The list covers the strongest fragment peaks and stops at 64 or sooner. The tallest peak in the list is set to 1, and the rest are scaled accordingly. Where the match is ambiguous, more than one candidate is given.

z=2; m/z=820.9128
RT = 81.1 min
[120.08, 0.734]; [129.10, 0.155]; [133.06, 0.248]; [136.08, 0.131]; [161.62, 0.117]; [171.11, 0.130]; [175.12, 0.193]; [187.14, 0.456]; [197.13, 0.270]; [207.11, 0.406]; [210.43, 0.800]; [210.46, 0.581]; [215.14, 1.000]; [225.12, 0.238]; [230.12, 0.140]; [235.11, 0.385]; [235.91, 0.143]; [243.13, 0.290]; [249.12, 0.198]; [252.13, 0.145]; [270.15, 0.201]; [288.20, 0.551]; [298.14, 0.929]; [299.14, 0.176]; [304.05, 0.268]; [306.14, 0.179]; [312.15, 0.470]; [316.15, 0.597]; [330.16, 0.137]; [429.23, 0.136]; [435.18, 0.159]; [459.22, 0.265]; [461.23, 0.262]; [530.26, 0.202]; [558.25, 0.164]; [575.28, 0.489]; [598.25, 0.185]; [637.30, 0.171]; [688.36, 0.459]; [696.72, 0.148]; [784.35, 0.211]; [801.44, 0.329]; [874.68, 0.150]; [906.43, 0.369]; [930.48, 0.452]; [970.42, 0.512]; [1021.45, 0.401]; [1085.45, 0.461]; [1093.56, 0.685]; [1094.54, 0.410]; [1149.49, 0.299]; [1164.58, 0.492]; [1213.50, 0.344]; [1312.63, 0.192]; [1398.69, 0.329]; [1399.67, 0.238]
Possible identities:
* EISFAYEILNNAEK (confidence 99%)
Modified residues: none; Calculated mass: 1639.8094 Da; Precursor error: +1.0 ppm; Bond coverage: 9 of 13; Taxon: Toxoplasma gondii; Neutral mass: 1639.811 Da
Fragment annotation:
imm(F)	120.08
y1-H2O	129.10
imm(Y)	136.08
a2	215.14
b2-H2O	225.12
b2	243.13
int. SFA	306.14
b3-H2O	312.15
b3	330.16
b4-H2O	459.22
y4	461.23
b5-H2O	530.26
y5-NH3	558.25
y5	575.28
y6	688.36
y7	801.44
y8	930.48
y9	1093.56
y10	1164.58
y12	1398.69

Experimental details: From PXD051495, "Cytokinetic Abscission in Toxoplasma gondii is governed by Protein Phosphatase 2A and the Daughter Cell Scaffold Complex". The sample was sourced from Toxoplasma gondii. Parasite lysates immunoprecipitated with anti-Ty or anti-myc on protein A beads; iST kit (IP) or urea/trypsin in-solution digestion (input); nanoLC C18 90 min gradient, Q Exactive HF, data-dependent HCD. Proteolysis was carried out with trypsin. Run on Q Exactive HF.